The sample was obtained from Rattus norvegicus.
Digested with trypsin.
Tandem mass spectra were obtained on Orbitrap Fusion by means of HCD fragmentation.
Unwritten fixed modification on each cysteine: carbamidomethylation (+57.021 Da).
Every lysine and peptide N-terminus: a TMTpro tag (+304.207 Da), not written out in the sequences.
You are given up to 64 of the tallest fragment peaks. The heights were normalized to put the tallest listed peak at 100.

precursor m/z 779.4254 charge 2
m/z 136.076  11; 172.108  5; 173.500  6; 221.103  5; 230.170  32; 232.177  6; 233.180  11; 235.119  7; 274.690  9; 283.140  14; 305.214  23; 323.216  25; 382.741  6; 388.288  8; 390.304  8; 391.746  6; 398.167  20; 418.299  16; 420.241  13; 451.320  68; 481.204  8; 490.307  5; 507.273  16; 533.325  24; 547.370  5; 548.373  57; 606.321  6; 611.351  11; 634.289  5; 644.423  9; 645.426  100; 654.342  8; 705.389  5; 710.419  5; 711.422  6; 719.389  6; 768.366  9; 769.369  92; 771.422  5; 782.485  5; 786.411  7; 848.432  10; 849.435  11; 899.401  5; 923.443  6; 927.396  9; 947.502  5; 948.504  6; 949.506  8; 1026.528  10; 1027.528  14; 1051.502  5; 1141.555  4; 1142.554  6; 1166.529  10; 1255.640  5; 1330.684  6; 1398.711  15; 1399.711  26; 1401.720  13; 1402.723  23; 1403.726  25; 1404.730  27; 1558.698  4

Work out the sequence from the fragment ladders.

The 2+ precursor at m/z 779.4254 corresponds to a neutral mass of 1556.836 Da.

y series, reading in from the C-terminus, initial value water plus a proton (19.018):
y1 451.320: +432.302 = K(+304.21)
y2 611.351: +160.031 = C(+57.02)
y3 710.419: +99.068 = V
Intact peptide (MH+) less the final y ion: 847.42 = a gap, not read here

b ladder (N-terminus first), start = proton (1.007):
b1 418.299: +417.292 = L/I with the terminal +304.21
b2 533.325: +115.026 = D
b(n) 719.389: +186.064 = a gap that fits W, or A + D, or E + G (order open)
b(n) 848.432: +129.043 = E
b(n) 947.502: +99.070 = V
Interval from the last b ion to the full peptide (MH+ less H2O): 592.33 = a gap that fits C(+57.02) + K(+304.21) (order open)

These steps get as far as LD<gap 186.064>EVCK, leaving the gaps open. L is written for L/I.

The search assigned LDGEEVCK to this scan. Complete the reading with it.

186.064 Da is GE, whose residues add up to 186.064.
Total: 1556.837 Da calculated, 1556.836 Da from the precursor.

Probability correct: 99%
Peak annotations: {"tag ion": 305.214, "a1": 390.304, "b1": 418.299, "y1": 451.320, "b2": 533.325, "y2": 611.351, "y3": 710.419, "b4": 719.389, "b5": 848.432, "b5 13C": 849.435, "b6": 947.502}